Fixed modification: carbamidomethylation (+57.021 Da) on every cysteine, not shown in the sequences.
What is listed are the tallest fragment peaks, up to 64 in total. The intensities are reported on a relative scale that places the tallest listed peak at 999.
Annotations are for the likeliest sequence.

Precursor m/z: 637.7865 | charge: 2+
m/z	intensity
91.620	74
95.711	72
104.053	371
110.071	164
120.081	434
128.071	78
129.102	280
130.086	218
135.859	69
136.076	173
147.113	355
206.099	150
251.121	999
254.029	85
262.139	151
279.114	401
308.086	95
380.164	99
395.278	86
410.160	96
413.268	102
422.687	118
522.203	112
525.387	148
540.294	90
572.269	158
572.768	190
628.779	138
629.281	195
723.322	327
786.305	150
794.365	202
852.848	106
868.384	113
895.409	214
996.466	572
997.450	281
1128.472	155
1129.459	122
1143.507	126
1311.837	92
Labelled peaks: 147.113 -> y1 +K | 262.139 -> y2 +D | 723.322 -> y6 | 794.365 -> y7 +A | 895.409 -> y8 +T | 996.466 -> y9 +T | 1143.507 -> y10 +F | 572.269 -> y10++ | 279.114 -> b2 +MF | 380.164 -> b3 +T | 786.305 -> b7 | 1128.472 -> b10 +QVD | 129.102 -> y1-H2O | 130.086 -> y1-NH3 | 251.121 -> a2 | 628.779 -> precursor-H2O++ | 629.281 -> precursor-NH3++ | 104.053 -> Imm-M | 120.081 -> Imm-F | 572.768 -> y10++ isotope
Peptide: MFTTAPDQVDK plus a sodium ion in place of a proton (+21.982 Da), site not determined
Posterior probability: 0.90
Species: Mus musculus; Neutral mass: 1273.558 Da

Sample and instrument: The sample analysed here came from Mus musculus. The digest was prepared with trypsin. Instrument used: Q Exactive.